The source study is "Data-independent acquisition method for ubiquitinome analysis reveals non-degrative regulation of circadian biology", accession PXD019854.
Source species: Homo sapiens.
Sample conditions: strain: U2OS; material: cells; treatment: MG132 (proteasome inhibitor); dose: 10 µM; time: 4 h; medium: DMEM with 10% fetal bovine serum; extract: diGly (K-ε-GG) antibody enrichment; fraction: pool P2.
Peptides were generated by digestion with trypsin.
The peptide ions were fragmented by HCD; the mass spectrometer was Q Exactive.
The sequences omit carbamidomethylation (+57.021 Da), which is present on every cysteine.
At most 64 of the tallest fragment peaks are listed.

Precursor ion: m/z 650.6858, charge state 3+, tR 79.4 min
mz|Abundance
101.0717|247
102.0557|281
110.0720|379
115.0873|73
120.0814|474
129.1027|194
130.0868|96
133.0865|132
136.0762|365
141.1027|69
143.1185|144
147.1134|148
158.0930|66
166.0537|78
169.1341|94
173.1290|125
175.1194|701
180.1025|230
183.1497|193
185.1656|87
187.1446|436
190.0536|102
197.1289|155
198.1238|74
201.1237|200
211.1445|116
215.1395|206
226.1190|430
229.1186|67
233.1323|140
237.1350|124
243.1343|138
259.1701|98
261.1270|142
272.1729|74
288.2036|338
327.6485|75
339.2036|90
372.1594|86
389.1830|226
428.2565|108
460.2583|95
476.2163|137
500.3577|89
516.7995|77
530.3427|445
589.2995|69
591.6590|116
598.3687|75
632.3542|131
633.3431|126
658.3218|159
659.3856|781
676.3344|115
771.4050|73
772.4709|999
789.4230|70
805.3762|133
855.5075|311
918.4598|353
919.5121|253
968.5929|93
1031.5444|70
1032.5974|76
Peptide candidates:
1. LPQYSSLEIM[+15.9949]LEK[+114.0429]LR	99%
Calculated monoisotopic mass: 1949.0292 Da
Mass error: +3.3 ppm
Intensity explained: 67%
Protein: Probable E3 ubiquitin-protein ligase HECTD4 (HECTD4, Q9Y4D8)
Organism: Homo sapiens
Neutral mass: 1949.036 Da
Fragment ions: 772.47 (y5), 659.39 (y4), 175.12 (y1), 530.34 (y3), 226.12 (int. PQ), 136.08 (imm Y), 918.46 (b8), 288.20 (y2), 855.51 (y6-CH4SO), 102.06 (imm E), 919.51 (y6), 101.07 (imm Q), 389.18 (int. PQY), 215.14 (int. LE-CO), 201.12 (int. SL), 183.15 (a2), 658.32 (b6-H2O), 261.13 (int. IM[+15.9949]), 233.13 (int. IM[+15.9949]-CO), 243.13 (int. LE), 476.22 (int. PQYS), 173.13 (int. SL-CO), 211.14 (b2), 676.33 (b6), 428.26 (y6-CH4SO^2), 460.26 (y6^2), 968.59 (y7-CH4SO), 339.20 (b3), 516.80 (y7^2), 1032.60 (y7), 198.12 (int. PQ-CO), 771.41 (b7-H2O), 1031.54 (b9), 789.42 (b7), 589.30 (b5), 158.09 (y1-NH3)